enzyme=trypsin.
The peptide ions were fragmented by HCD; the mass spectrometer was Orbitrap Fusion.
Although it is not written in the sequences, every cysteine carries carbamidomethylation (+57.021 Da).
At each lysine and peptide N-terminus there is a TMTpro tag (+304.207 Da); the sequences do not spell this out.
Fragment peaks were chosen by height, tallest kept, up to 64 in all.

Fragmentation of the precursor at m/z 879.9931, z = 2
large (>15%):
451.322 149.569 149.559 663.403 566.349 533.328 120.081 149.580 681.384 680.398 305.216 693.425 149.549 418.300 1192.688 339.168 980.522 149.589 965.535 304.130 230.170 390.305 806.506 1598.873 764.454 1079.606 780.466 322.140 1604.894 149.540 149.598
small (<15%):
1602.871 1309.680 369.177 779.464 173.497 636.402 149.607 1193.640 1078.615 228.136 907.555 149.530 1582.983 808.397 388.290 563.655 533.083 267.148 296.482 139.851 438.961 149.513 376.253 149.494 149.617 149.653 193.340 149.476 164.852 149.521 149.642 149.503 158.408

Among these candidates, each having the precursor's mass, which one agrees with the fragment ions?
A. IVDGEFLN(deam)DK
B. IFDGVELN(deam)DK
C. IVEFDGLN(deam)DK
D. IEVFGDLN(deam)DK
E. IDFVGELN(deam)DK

E, sequence IDFVGELN(deam)DK.

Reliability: 99%
Fragment assignments: 451.322 is y1; 566.349 is y2; 681.384 is y3; 980.522 is y6; 1079.606 is y7; 418.300 is b1; 533.328 is b2; 680.398 is b3; 779.464 is b4; 965.535 is b6; 1078.615 is b7; 1193.640 is b8; 390.305 is a1; 120.081 is immonium F; 305.216 is intact tag